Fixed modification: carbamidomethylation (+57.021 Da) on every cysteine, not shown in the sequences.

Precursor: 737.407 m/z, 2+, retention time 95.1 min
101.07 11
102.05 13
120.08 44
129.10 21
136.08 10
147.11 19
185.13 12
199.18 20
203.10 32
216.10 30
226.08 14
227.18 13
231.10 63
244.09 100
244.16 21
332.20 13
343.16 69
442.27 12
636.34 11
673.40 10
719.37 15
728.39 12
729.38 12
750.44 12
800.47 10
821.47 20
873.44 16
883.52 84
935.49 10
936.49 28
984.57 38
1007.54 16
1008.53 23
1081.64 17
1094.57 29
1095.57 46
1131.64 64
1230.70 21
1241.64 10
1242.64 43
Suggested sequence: NEVFTPIDLINAK - 90%
Elemental formula: C67H108N16O21
Monoisotopic mass: 1472.7875 Da
Peptide ends: one end was not made by the enzyme
Stretches of unproven order: N1-E2, P6-I10, N11-A12
Peak annotations: immonium E = 102.05 | immonium F = 120.08 | y1-18 = 129.10 | y1 = 147.11 | internal LI-28 = 199.18 | a2 = 216.10 | b2-18 = 226.08 | internal LI = 227.18 | b2 = 244.09 | y3 = 332.20 | b3 = 343.16 | y8^2+ = 442.27 | p-18^2+ = 728.39 | y8 = 883.52 | y9 = 984.57 | y10 = 1131.64 | y11 = 1230.70

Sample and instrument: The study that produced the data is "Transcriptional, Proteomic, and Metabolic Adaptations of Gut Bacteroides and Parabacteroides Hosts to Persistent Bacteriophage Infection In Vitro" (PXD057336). Protease for the digest: trypsin. MS instrument: Orbitrap Exploris 480 | fragmentation: HCD.